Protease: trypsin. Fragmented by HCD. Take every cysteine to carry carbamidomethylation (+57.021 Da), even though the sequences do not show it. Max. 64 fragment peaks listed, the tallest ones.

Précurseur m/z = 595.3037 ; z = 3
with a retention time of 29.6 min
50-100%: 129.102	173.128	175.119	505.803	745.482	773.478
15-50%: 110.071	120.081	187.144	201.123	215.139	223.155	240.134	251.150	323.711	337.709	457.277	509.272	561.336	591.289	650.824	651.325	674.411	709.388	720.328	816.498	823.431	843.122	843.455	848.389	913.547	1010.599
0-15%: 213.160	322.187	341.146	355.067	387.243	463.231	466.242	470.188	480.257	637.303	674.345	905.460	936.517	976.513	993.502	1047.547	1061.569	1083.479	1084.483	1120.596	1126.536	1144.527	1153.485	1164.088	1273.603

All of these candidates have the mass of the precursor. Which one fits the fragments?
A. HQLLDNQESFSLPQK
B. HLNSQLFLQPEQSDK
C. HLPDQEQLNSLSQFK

C.

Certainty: 99%
Peak labels: 110.071 imm H, 120.081 imm F, 129.102 y1-H2O, 223.155 a2, 251.150 b2, 341.146 internal PDQ, 463.231 b4, 470.188 internal PDQE, 509.272 y4, 591.289 b5, 709.388 y6, 720.328 b6, 823.431 y7, 848.389 b7, 936.517 y8, 1047.547 y9-NH3